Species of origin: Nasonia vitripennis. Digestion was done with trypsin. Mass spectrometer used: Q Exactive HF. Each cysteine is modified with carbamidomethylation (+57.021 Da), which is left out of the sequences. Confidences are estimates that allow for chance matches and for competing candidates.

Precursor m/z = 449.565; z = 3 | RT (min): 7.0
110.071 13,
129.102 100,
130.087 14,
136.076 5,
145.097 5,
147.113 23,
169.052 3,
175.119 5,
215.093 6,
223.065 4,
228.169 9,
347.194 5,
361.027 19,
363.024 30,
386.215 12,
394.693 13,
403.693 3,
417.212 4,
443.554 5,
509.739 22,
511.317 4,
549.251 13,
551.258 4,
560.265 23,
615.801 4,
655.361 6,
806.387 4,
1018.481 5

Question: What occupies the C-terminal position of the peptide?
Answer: K, lysine.

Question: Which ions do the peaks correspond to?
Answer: y1 +K 147.113, y3 +AE 347.194, y5 +SD 549.251, y7 +EK 806.387, y7++ 403.693, y9 +PD 1018.481, y9++ 509.739, y10++ +T 560.265, b2 +VK 228.169, y1-H2O 129.102, y1-NH3 130.087, y7-H2O++ 394.693, y10-H2O++ 551.258, y11-NH3++ 615.801, parent-H2O+++ 443.554

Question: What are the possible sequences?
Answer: VKTPDEKSDAEK
Probability correct: 99%

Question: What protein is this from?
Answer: Moesin/ezrin/radixin homolog 1 (A0A7M7LKP3), residues 581 to 592; it is shared, with other genes numbering 5.

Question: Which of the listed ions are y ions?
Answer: y1, y3, y5, y7, y9 and y10.

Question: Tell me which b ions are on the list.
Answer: b2.